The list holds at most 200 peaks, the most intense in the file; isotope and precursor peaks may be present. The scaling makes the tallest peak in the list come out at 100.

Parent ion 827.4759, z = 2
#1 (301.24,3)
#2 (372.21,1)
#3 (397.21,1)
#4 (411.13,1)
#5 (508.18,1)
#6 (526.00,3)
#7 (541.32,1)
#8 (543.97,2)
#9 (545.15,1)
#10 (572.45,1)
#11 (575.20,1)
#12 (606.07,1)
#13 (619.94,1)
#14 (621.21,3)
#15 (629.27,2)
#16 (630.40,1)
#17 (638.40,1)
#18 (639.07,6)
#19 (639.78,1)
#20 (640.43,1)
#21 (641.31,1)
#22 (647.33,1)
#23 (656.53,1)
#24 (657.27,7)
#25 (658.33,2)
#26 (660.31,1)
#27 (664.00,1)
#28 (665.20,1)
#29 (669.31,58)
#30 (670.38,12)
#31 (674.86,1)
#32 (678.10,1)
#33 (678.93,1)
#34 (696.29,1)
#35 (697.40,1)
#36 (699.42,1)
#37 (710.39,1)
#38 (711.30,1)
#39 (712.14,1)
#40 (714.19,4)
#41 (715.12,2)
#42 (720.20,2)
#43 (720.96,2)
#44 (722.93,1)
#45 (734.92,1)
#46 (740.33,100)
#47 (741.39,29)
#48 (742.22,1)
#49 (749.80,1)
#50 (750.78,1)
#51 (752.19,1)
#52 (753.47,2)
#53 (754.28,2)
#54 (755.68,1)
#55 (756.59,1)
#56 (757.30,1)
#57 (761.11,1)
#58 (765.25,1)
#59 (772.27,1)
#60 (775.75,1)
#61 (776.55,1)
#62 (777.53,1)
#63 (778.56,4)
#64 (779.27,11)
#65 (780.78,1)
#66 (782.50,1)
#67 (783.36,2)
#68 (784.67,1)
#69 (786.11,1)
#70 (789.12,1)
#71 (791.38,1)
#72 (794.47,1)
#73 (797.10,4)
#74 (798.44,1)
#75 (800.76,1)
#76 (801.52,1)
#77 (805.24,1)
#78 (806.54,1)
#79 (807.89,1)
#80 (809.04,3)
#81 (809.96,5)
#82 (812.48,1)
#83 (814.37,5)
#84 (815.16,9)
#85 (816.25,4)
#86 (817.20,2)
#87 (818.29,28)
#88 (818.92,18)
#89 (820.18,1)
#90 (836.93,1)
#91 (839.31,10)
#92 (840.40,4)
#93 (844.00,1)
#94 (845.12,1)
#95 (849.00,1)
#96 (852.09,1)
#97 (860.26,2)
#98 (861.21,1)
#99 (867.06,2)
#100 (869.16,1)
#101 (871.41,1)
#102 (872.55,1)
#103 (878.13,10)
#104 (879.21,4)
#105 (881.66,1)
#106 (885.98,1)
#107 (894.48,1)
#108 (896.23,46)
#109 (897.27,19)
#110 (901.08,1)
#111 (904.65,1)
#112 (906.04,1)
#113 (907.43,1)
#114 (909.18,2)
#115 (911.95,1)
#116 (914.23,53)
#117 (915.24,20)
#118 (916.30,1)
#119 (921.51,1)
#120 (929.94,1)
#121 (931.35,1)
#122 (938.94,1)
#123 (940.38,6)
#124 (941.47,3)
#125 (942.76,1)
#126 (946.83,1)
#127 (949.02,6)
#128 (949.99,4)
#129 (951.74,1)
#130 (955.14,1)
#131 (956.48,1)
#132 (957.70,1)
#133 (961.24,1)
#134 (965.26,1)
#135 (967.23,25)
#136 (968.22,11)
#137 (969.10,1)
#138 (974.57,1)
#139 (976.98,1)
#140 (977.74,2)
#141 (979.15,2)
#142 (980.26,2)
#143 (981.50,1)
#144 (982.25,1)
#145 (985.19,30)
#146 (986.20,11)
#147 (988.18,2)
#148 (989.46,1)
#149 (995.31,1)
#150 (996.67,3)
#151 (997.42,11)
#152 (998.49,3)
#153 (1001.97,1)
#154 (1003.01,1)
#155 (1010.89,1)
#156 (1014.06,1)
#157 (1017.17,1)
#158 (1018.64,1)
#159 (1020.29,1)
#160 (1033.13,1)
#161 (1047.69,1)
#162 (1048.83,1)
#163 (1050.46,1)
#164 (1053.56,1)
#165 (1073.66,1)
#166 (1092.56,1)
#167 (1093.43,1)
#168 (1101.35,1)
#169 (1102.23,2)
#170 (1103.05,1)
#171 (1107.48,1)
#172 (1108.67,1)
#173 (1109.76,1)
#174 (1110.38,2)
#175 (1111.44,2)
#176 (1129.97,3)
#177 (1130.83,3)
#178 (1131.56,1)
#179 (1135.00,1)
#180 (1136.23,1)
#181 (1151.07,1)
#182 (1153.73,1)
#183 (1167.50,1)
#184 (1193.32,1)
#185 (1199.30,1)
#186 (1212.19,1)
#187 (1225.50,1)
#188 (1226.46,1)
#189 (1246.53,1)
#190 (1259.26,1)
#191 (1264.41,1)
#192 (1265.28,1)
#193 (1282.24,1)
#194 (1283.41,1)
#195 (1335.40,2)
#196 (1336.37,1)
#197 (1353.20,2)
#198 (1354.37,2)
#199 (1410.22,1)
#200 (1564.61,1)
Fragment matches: 669.31 is y7, 740.33 is y8, 839.31 is y9, 940.38 is y10, 997.42 is y11, 1110.38 is y12, 720.20 is y15^2, 657.27 is b6, 714.19 is b7, 815.16 is b8, 914.23 is b9, 526.00 is b5-H2O, 896.23 is b9-H2O, 818.29 is p-H2O^2, 658.33 is b6 iso1, 670.38 is y7 iso1, 715.12 is b7 iso1, 741.39 is y8 iso1, 816.25 is b8 iso1, 840.40 is y9 iso1, 897.27 is b9-H2O iso1, 915.24 is b9 iso1, 941.47 is y10 iso1, 998.49 is y11 iso1, 1111.44 is y12 iso1
Suggested sequence: TLTLDLGTVAPSLAGPK
Confidence: firm
Not ruled out: none
Modified residues: none
Calculated mass: 1652.9349 Da
Precursor error: +1.4 ppm
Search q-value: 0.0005
Precursor neutral mass: 1652.937 Da
Residues the ladder does not order: T1-L2, T3-D5, P11-K17

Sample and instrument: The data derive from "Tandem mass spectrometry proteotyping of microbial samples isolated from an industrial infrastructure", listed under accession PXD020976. Digested with trypsin. Tandem mass spectra were obtained on LTQ Orbitrap. The fragment scans are low resolution (about ±0.5 m/z).